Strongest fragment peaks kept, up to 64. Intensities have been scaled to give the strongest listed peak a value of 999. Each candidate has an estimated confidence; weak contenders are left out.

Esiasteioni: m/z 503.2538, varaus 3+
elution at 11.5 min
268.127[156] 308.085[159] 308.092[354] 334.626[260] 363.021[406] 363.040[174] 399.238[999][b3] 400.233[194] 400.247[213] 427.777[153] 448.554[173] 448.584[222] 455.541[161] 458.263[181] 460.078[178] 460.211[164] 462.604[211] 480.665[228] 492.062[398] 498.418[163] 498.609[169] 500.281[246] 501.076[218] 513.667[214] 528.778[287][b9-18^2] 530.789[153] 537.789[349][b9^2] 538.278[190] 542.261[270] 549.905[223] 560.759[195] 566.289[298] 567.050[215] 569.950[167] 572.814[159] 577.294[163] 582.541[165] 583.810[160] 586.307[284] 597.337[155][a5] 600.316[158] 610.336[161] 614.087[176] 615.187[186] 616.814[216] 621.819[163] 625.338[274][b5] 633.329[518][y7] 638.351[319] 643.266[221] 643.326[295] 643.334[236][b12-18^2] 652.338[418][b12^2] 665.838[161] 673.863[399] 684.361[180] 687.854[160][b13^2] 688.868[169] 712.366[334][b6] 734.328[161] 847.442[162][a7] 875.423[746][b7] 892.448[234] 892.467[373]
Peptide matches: {"RELPESYKAATGAD": "99%"}
Molecular formula: C64H102N18O24 | Calculated mass: 1506.7314 Da | Error: +5.4 ppm | Backbone bonds with an ion: 7 of 13 | Source protein: Nucleoside diphosphate-linked moiety X motif 6 (Nudt6, Q8CH40) | Neutral mass: 1506.740 Da | Residues whose order the peaks leave open: R1-L3, P4-E5, K8-A9, A10-G12

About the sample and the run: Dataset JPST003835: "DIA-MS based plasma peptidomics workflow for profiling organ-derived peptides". Origin (species): Mus musculus. The study builds a DIA-MS peptidomics workflow for mouse plasma, using organ-derived peptides to make empirical spectral libraries. Peptide extracts from plasma and eleven organs were acquired by DDA and DIA, used to build libraries, and then applied to plasma DIA data. Conditions of this sample: material: liver; extract: endogenous peptide extract. Protease treatment was omitted before the peptides were measured. The mass spectrometer was timsTOF HT.